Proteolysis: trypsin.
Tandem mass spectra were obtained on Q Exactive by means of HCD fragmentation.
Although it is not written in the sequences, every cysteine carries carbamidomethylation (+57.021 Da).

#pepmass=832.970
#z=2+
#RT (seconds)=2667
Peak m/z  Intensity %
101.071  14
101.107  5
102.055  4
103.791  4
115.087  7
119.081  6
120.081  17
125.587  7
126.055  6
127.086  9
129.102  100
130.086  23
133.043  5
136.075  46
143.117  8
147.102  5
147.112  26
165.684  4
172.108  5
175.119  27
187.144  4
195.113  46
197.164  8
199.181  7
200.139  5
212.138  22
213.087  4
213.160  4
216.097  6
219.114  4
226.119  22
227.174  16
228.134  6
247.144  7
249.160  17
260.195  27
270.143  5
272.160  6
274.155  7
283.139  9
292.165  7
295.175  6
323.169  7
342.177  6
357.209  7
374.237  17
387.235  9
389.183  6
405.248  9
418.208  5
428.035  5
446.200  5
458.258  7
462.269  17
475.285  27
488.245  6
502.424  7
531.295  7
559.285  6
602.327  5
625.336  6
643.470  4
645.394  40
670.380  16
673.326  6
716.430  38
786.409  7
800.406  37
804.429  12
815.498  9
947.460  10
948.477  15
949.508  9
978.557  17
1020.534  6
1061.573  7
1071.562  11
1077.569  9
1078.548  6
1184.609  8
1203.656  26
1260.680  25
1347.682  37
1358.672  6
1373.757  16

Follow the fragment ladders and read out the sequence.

At charge 2+, a precursor m/z of 832.970 gives a neutral mass of 1663.925 Da.

Stepping through the y ions from the C-terminus, beginning from water plus a proton (19.018):
y1 147.112: +128.094 = K
y2 260.195: +113.083 = L/I
y3 374.237: +114.042 = N
y4 475.285: +101.048 = T
y6 645.394: +170.109 = possibly A + V, or G + L/I
y7 716.430: +71.036 = A
y8 815.498: +99.068 = V
y9 978.557: +163.059 = Y
y11 1203.656: +225.099 = possibly P + Q
y12 1260.680: +57.024 = G
y13 1373.757: +113.077 = L/I
Step from the last y ion to MH+: 291.18 = possibly K + Y

b ladder, starting at 1.007 for a proton, read from the N-terminus:
b2 292.165: +291.158 = possibly K + Y
b3 405.248: +113.083 = L/I
b4 462.269: +57.021 = G
b? 949.508: +487.239 = unidentified residues
b? 1020.534: +71.026 = A
b? 1077.569: +57.035 = G

Given the precursor mass, the b ion at 1077.569 and the y ion at 475.285 break bonds that are 113.09 apart: L/I

Combined: [gap 291.158]LG[gap 225.099]YVAGLTNLK. These steps give only the mass of each gap. Read L as L or I.

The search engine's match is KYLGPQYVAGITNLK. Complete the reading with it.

KY weighs 291.158, for the gap of 291.158.
PQ weighs 225.111, for the gap of 225.099.
Total: 1663.930 Da calculated, 1663.925 Da from the precursor.

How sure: 0.99
Peak assignments:
| m/z | ion |
|---|---|
| 101.07 | Imm-Q |
| 101.11 | a1 |
| 129.10 | y1-H2O |
| 130.09 | y1-NH3 |
| 136.08 | Imm-Y |
| 147.11 | y1 |
| 228.13 | int VAG |
| 260.20 | y2 |
| 272.16 | int GIT |
| 274.16 | b2-H2O |
| 283.14 | int GPQ |
| 292.17 | b2 |
| 357.21 | y3-NH3 |
| 374.24 | y3 |
| 387.24 | b3-H2O |
| 389.18 | int PQY |
| 405.25 | b3 |
| 446.20 | int GPQY |
| 458.26 | y4-NH3 |
| 462.27 | b4 |
| 475.29 | y4 |
| 488.25 | int PQYV |
| 559.29 | int PQYVA |
| 645.39 | y6 |
| 716.43 | y7 |
| 815.50 | y8 |
| 949.51 | b8 |
| 978.56 | y9 |
| 1020.53 | b9 |
| 1077.57 | b10 |
| 1203.66 | y11 |
| 1260.68 | y12 |
| 1373.76 | y13 |